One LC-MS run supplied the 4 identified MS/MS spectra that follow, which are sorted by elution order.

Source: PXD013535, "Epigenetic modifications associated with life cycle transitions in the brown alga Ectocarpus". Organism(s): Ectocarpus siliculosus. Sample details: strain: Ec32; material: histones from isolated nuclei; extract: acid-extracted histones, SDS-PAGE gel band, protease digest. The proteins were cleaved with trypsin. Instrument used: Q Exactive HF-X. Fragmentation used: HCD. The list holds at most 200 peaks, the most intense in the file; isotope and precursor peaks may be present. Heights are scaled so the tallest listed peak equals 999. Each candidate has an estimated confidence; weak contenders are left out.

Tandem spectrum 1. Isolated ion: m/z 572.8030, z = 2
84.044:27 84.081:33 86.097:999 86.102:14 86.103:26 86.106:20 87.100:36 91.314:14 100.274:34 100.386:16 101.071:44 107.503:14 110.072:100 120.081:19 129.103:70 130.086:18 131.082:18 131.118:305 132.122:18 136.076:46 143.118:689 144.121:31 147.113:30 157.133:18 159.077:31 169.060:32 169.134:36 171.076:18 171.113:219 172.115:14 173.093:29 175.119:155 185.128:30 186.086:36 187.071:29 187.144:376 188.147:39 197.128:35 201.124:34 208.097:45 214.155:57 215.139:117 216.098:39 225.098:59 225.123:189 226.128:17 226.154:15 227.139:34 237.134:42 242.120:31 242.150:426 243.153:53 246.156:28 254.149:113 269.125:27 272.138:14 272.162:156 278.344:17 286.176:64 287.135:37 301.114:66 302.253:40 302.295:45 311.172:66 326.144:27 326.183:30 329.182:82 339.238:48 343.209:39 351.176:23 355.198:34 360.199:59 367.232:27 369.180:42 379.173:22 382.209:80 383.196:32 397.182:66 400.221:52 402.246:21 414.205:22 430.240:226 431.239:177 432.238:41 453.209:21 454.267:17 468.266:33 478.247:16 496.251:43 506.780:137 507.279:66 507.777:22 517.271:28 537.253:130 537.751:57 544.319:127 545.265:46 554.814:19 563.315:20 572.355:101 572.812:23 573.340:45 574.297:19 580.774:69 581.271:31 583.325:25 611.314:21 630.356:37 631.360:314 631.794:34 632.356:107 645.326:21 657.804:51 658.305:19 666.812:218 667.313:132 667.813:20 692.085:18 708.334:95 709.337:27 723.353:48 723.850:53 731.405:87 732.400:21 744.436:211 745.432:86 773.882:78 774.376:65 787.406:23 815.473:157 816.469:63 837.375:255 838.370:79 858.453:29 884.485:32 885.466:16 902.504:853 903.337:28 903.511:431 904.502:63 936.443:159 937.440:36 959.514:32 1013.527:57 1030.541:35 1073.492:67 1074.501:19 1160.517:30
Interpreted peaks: {"86.097": "Imm-L/I", "175.119": "y1", "731.405": "y6", "301.114": "b3", "101.071": "Imm-Q", "630.356": "y5", "186.086": "b2", "959.514": "y8", "169.060": "b2-NH3", "517.271": "y4", "84.044": "Imm-Q-NH3", "402.246": "y3"}
Proposed peptides:
- ANDITLDVQR - 0.99
PTMs: none
Monoisotopic mass: 1143.5884 Da
Precursor mass error: +2.7 ppm
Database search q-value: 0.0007
Source protein: BAX inhibitor (Esi_0392_0013, D8LM79)
Location: 22-31
Organism: Ectocarpus siliculosus
Order not shown by the fragments: A1-N2, V8-Q9

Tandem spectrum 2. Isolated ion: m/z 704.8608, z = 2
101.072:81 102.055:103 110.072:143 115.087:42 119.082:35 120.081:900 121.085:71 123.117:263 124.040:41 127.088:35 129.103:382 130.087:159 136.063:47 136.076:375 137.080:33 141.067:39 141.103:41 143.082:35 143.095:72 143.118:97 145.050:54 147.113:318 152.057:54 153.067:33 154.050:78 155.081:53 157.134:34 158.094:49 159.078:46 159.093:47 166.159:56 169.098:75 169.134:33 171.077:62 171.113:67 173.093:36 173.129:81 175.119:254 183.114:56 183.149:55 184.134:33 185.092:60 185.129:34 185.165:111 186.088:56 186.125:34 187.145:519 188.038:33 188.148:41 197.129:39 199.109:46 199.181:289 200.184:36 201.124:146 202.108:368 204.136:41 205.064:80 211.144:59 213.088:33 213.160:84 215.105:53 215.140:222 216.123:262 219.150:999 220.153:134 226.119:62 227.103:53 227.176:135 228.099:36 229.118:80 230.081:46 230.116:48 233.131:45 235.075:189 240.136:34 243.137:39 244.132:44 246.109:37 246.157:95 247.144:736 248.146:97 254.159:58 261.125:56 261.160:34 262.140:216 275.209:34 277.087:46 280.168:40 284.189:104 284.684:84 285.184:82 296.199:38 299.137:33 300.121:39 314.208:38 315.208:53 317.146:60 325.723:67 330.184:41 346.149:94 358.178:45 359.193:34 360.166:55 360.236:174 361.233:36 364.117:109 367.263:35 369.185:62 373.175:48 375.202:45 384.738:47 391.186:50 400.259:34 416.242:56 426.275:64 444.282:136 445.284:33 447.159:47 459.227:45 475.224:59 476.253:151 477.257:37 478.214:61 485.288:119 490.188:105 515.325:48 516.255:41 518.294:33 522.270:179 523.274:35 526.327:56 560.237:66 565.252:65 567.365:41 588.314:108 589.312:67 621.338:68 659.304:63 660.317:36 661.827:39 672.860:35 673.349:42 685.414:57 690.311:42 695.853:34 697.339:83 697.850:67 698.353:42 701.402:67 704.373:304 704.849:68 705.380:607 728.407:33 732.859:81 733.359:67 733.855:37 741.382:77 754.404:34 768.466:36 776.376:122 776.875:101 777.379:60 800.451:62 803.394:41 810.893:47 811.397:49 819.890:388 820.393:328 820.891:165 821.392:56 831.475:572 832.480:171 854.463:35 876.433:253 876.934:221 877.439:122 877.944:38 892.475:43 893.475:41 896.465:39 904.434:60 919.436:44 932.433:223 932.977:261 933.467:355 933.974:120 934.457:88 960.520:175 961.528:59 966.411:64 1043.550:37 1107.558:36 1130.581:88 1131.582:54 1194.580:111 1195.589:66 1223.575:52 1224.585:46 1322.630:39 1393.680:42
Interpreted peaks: {"120.081": "Imm-F", "831.475": "y7", "187.145": "a2", "175.119": "y1", "215.140": "b2", "522.270": "y4", "960.520": "y8", "832.480": "y7 isotope", "1194.580": "y10", "364.117": "internal-SM[Oxidation]E", "102.055": "Imm-E", "246.157": "y2", "121.085": "Imm-F isotope", "621.338": "y5", "1195.589": "y10 isotope", "560.237": "b5-H2O", "961.528": "y8 isotope", "416.242": "y7^2+", "158.094": "y1-NH3", "358.178": "y3-NH3", "375.202": "y3", "188.148": "a2 isotope", "197.129": "b2-H2O", "1043.550": "y9-CH4SO", "1107.558": "y9", "523.274": "y4 isotope", "672.860": "p-CH4SO^2+", "695.853": "p-H2O^2+"}
Proposed peptides:
- TLSM[Oxidation]EPLVFEAR - 0.99
PTMs: oxidation on M4
Monoisotopic mass: 1407.7068 Da
Precursor mass error: +0.2 ppm
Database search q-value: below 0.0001
Source protein: Prolyl 4-hydroxylase alpha-1 subunit-like protein (Esi_0206_0006, D8LI73)
Location: 195-206
Organism: Ectocarpus siliculosus
Order not shown by the fragments: T1-L2, P6-L7

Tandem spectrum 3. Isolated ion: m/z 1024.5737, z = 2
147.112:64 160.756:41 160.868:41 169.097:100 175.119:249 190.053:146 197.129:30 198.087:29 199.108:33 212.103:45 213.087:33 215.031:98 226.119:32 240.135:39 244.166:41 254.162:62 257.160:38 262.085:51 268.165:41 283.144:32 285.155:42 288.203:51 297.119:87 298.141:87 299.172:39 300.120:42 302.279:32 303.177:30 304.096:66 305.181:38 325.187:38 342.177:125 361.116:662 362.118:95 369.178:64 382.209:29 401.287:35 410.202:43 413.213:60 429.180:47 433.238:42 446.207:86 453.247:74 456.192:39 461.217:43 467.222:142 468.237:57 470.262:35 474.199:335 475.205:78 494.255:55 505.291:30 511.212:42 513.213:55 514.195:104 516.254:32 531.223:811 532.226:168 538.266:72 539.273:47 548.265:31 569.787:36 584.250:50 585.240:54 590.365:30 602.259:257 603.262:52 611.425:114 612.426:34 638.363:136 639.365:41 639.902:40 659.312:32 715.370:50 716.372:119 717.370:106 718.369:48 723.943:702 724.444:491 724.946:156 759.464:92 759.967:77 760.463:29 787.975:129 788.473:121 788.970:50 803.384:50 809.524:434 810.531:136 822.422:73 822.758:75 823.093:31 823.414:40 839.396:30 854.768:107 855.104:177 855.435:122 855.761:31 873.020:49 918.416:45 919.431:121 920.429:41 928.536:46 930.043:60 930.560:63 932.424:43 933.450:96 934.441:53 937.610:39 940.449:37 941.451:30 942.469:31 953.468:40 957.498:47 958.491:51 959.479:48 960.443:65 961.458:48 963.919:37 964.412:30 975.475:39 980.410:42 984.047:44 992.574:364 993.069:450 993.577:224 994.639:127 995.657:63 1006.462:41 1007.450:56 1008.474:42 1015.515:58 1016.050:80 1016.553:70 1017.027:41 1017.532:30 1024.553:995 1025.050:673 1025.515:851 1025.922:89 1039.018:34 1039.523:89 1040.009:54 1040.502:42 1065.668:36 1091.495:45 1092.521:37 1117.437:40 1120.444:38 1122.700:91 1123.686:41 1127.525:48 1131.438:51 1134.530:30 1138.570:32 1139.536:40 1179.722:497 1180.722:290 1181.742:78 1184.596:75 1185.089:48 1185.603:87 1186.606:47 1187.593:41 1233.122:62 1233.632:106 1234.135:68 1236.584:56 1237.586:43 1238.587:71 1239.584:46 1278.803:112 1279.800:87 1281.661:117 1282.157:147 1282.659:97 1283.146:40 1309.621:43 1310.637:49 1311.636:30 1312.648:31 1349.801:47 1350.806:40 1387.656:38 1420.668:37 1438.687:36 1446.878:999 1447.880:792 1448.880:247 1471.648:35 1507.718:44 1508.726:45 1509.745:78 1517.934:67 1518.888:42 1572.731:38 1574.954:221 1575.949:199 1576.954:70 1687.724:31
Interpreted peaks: {"1446.878": "y15", "531.223": "b5", "1447.880": "y15 isotope", "723.943": "y15^2+", "361.116": "b3", "1179.722": "y12", "724.444": "y15^2+ isotope", "993.069": "p-CH4SO^2+ isotope", "809.524": "y7", "992.574": "p-CH4SO^2+", "474.199": "b4", "1180.722": "y12 isotope", "602.259": "b6", "175.119": "y1", "1448.880": "y15 2nd isotope", "993.577": "p-CH4SO^2+ 2nd isotope", "1574.954": "y17", "1575.949": "y17 isotope", "532.226": "b5 isotope", "724.946": "y15^2+ 2nd isotope", "190.053": "b1", "467.222": "b5-CH4SO", "810.531": "y7 isotope", "787.975": "y17^2+", "994.639": "y9", "342.177": "internal-NGLG", "788.473": "y17^2+ isotope", "611.425": "y5", "1278.803": "y13", "514.195": "b5-NH3", "169.097": "internal-AP", "362.118": "b3 isotope", "759.464": "y16^2+", "1122.700": "y11", "1279.800": "y13 isotope", "297.119": "b3-CH4SO", "446.207": "a4", "1016.050": "p-NH3^2+", "475.205": "b4 isotope", "759.967": "y16^2+ isotope", "453.247": "internal-PAVGGA", "538.266": "b6-CH4SO", "1576.954": "y17 2nd isotope", "1016.553": "p-NH3^2+ isotope", "1517.934": "y16", "304.096": "b2", "930.043": "y20^2+", "513.213": "b5-H2O", "585.240": "b6-NH3", "603.262": "b6 isotope", "288.203": "y2", "584.250": "b6-H2O", "788.970": "y17^2+ 2nd isotope", "873.020": "y19^2+", "539.273": "b6-CH4SO isotope", "410.202": "b4-CH4SO", "285.155": "internal-NGL", "268.165": "internal-PAV", "639.902": "y13^2+", "937.610": "y8", "456.192": "b4-H2O", "240.135": "internal-APA", "299.172": "internal-GLGA", "257.160": "internal-AGK", "325.187": "internal-PAVG", "1065.668": "y10", "401.287": "y3", "612.426": "y5 isotope", "199.108": "internal-PT", "226.119": "internal-GAP", "590.365": "y12^2+", "760.463": "y16^2+ 2nd isotope", "382.209": "internal-PAVGG"}
Proposed peptides:
- [Acetyl]-M[Oxidation]NGLGAPAVGGAGKPTPLLIR - 0.99
PTMs: acetylation on the N-terminus and oxidation on M1
Monoisotopic mass: 2047.1248 Da
Precursor mass error: +3.9 ppm
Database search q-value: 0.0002
Source protein: Rab8D, RAB family GTPase (Rab8D, D7FJP9)
Location: 1-21
Organism: Ectocarpus siliculosus
Order not shown by the fragments: P7-A8, P15-T16, P17-L18

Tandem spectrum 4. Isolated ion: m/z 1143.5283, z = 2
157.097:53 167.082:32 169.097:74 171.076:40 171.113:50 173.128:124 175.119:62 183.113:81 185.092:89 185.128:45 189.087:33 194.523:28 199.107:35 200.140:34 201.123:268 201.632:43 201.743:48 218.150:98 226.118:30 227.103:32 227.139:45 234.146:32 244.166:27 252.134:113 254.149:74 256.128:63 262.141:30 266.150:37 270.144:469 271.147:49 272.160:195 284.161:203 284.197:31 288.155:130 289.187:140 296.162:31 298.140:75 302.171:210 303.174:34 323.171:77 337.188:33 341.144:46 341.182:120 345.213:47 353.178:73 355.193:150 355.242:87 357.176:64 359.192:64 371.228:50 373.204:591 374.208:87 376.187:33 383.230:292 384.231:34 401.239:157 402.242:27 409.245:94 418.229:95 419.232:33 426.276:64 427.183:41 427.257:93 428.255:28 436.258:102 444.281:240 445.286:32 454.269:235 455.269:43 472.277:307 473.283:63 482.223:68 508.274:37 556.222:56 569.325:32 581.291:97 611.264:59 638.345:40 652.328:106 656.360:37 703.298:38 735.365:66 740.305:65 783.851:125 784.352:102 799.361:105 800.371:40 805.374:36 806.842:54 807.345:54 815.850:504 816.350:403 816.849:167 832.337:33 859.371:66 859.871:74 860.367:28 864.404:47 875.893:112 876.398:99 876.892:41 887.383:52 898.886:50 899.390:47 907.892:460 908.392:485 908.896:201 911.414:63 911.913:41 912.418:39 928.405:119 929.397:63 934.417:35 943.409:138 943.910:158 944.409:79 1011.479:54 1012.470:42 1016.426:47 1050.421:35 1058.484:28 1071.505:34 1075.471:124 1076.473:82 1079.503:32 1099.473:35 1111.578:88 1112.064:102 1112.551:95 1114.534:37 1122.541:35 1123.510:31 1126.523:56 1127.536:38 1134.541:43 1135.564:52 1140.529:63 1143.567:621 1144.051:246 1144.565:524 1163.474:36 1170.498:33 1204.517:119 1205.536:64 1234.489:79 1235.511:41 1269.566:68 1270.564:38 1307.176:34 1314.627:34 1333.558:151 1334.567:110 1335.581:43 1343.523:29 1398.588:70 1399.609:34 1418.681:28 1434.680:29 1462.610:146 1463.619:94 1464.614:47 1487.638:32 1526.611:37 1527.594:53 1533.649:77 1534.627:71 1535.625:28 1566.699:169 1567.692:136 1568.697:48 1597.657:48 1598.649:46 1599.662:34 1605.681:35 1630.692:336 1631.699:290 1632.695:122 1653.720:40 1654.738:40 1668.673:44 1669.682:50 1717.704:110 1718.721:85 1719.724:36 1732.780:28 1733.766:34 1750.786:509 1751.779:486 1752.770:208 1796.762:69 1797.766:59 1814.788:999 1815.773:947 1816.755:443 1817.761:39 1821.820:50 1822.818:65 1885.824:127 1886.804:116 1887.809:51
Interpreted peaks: {"1814.788": "y16", "1750.786": "y16-CH4SO", "815.850": "y14^2+", "1751.779": "y16-CH4SO isotope", "908.392": "y16^2+ isotope", "270.144": "b3-H2O", "907.892": "y16^2+", "816.350": "y14^2+ isotope", "1630.692": "y14", "472.277": "b5", "383.230": "b4-H2O", "1631.699": "y14 isotope", "201.123": "b2", "444.281": "a5", "454.269": "b5-H2O", "302.171": "internal-TSL", "1752.770": "y16-CH4SO 2nd isotope", "284.161": "internal-TSL-H2O", "908.896": "y16^2+ 2nd isotope", "272.160": "y3-NH3", "1566.699": "y14-CH4SO", "816.849": "y14^2+ 2nd isotope", "943.910": "y17^2+ isotope", "401.239": "b4", "1333.558": "y11", "1462.610": "y12", "289.187": "y3", "943.409": "y17^2+", "1567.692": "y14-CH4SO isotope", "288.155": "b3", "1885.824": "y17", "783.851": "y14-CH4SO^2+", "173.128": "a2", "1075.471": "y9", "1632.695": "y14 2nd isotope", "1204.517": "y10", "928.405": "y8", "875.893": "y16-CH4SO^2+", "1334.567": "y11 isotope", "652.328": "y6", "799.361": "y7", "784.352": "y14-CH4SO^2+ isotope", "876.398": "y16-CH4SO^2+ isotope", "218.150": "y2", "581.291": "y5", "418.229": "y4", "1463.619": "y12 isotope", "185.092": "internal-PS", "1076.473": "y9 isotope", "183.113": "b2-H2O", "944.409": "y17^2+ 2nd isotope", "1533.649": "y13", "298.140": "internal-PAE", "859.871": "y15^2+ isotope", "169.097": "internal-AP", "1796.762": "y16-H2O", "482.223": "internal-PSPAE", "1269.566": "y11-CH4SO", "859.371": "y15^2+", "735.365": "y7-CH4SO", "1822.818": "y17-CH4SO isotope", "256.128": "internal-APS", "473.283": "b5 isotope", "911.414": "y17-CH4SO^2+", "1797.766": "y16-H2O isotope", "611.264": "internal-PSPAEE", "556.222": "internal-PAEEE", "1011.479": "y9-CH4SO", "807.345": "y14-H2O^2+ isotope", "806.842": "y14-H2O^2+", "157.097": "internal-PS-CO", "898.886": "y16-H2O^2+", "1821.820": "y17-CH4SO", "271.147": "b3-H2O isotope", "1568.697": "y14-CH4SO 2nd isotope", "1464.614": "y12 2nd isotope", "864.404": "y8-CH4SO", "899.390": "y16-H2O^2+ isotope", "185.128": "internal-LA", "1335.581": "y11 2nd isotope", "455.269": "b5-H2O isotope", "876.892": "y16-CH4SO^2+ 2nd isotope", "427.183": "internal-PAEE", "911.913": "y17-CH4SO^2+ isotope", "800.371": "y7 isotope", "1653.720": "y15-CH4SO", "638.345": "b7-H2O", "171.076": "internal-TS-H2O", "912.418": "y17-CH4SO^2+ 2nd isotope", "1270.564": "y11-CH4SO isotope", "656.360": "b7", "384.231": "b4-H2O isotope", "200.140": "y2-H2O", "303.174": "internal-TSL isotope", "419.232": "y4 isotope", "189.087": "internal-TS", "167.082": "internal-PS-H2O", "445.286": "a5 isotope", "569.325": "b6", "860.367": "y15^2+ 2nd isotope", "402.242": "b4 isotope"}
Proposed peptides:
- VTSLAPSPAEEEFEM[Oxidation]AYEAAK - 0.99
PTMs: oxidation on M15
Monoisotopic mass: 2285.0409 Da
Precursor mass error: +0.5 ppm
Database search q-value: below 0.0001
Source protein: K Homology domain-containing protein (Esi_0037_0044, D8LLL1)
Location: 172-192
Organism: Ectocarpus siliculosus
Order not shown by the fragments: V1-T2, A20-K21